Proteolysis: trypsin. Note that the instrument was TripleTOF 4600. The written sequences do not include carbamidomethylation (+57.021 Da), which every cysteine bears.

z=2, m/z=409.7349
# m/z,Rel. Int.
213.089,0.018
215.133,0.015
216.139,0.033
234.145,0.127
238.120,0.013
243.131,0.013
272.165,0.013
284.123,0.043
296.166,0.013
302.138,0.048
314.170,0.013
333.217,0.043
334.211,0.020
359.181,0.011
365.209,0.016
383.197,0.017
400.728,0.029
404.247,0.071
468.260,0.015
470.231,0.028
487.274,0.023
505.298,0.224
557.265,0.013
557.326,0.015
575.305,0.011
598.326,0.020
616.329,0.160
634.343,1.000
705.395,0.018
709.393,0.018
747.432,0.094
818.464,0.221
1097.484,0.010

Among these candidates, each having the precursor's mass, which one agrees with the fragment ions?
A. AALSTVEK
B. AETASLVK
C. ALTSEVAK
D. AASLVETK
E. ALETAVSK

Option E.

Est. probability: 0.99
Assigned peaks: {"y2 +SK": 234.145, "y3 +V": 333.217, "y4 +A": 404.247, "y5 +T": 505.298, "y6 +E": 634.343, "y7 +L": 747.432, "b3 +ALE": 314.170, "y2-H2O": 216.139, "y6-H2O": 616.329, "y7-H2O(2+)": 365.209, "b3-H2O": 296.166, "parent-H2O(2+)": 400.728, "parent": 818.464, "int(ETA-H2O)": 284.123, "int(ETA)": 302.138}